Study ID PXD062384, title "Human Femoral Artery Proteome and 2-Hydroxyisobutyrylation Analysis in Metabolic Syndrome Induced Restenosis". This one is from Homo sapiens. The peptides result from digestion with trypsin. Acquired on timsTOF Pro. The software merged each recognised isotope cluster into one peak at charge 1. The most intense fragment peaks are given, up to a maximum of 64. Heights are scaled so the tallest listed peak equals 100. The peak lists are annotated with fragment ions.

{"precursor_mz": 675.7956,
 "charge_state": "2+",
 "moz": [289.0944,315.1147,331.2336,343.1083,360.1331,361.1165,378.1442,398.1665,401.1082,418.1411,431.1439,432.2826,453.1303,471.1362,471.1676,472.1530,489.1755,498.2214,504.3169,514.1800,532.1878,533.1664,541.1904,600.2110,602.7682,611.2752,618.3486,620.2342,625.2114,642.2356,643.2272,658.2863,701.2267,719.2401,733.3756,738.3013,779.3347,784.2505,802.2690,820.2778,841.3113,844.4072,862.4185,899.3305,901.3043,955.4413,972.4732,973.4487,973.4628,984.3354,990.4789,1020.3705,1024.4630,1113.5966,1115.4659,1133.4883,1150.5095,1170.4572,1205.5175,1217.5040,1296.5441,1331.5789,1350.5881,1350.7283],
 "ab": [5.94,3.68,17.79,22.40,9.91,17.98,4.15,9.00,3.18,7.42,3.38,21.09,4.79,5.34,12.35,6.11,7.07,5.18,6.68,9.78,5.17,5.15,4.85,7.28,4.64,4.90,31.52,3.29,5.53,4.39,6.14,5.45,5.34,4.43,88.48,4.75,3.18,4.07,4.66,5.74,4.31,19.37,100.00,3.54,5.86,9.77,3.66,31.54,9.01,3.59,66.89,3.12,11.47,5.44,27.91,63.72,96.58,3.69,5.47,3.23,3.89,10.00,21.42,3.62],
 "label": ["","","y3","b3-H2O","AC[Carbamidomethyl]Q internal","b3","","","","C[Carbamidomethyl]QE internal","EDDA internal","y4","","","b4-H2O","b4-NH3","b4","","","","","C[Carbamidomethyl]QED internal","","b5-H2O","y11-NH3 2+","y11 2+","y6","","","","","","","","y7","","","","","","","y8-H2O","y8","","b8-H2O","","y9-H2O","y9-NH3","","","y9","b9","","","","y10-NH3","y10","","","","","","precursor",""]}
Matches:
- EAC[Carbamidomethyl]QEDDATIAK, probability 99%
Molecular formula: C53H87N15O24S
Precursor error: -0.2 ppm
Bond coverage: 8 of 11
Protein: Hyaluronan and proteoglycan link protein 3 (HAPLN3, Q96S86)
Location: 284-295
Residues the ladder does not order: D7-A8, I10-K12